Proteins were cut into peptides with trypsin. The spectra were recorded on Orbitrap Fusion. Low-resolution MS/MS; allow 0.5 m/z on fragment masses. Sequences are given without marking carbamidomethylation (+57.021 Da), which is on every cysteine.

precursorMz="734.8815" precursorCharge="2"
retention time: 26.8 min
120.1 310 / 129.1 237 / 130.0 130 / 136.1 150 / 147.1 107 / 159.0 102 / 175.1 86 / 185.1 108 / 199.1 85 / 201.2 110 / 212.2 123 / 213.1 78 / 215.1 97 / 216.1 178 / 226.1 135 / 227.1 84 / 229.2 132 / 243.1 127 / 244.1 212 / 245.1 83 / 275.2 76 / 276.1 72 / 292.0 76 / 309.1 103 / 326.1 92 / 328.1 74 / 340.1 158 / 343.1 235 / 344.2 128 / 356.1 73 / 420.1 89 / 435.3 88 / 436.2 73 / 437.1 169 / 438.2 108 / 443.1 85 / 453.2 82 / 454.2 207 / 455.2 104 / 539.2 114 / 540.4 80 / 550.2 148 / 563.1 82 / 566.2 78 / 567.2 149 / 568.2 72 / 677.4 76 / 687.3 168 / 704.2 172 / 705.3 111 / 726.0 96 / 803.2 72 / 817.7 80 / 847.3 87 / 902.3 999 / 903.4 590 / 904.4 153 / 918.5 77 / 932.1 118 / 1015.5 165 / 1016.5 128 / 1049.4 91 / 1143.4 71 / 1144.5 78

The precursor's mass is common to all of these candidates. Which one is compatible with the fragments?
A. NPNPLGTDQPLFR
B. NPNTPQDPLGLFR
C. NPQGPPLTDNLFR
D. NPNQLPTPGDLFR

Option D. b and y ions matched in the spectrum: 6 for A, 7 for B, 6 for C and 12 for D.

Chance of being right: 99%
Marked peaks: 175.1 -> y1+ | 435.3 -> y3+ | 704.2 -> y6+ | 902.3 -> y8+ | 1015.5 -> y9+ | 1143.4 -> y10+ | 326.1 -> b3+ | 454.2 -> b4+ | 567.2 -> b5+ | 309.1 -> b3-NH3+ | 437.1 -> b4-NH3+ | 539.2 -> a5+ | 550.2 -> y4+ or b5-NH3+ | 726.0 -> prec-H2O++ | 120.1 -> imm F | 568.2 -> b5+ iso1 | 903.4 -> y8+ iso1 | 1016.5 -> y9+ iso1